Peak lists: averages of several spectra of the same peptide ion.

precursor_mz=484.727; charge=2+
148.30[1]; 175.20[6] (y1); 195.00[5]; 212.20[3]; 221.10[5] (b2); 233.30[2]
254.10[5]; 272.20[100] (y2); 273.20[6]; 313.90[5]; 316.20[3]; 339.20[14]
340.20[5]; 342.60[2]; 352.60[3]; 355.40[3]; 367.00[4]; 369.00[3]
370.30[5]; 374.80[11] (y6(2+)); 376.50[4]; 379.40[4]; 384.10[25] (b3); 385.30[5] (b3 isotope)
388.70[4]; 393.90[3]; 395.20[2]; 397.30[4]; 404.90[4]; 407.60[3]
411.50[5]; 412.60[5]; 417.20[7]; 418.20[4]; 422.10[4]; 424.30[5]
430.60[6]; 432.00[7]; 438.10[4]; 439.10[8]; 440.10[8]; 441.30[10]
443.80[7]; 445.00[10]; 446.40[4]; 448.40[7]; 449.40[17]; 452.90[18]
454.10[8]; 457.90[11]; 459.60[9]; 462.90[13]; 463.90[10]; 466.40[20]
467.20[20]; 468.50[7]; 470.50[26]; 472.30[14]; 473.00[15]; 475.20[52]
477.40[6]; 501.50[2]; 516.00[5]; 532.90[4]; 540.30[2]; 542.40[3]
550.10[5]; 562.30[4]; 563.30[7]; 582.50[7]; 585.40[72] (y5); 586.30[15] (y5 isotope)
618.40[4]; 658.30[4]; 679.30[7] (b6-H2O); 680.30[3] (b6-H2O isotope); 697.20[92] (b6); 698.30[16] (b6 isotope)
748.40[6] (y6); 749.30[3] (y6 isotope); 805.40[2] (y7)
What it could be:
#1 YGYPTDPR [very strong, 99%]
Elemental formula: C44H61N11O14 | Matched intensity: 43% | Backbone bonds with an ion: 5 of 7 | Taxon: Schizosaccharomyces pombe | Order taken from the database: P4-D6

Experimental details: The analysed material came from Schizosaccharomyces pombe. Method used for fragmentation: CID. Fragment m/z values are accurate only to about 0.5.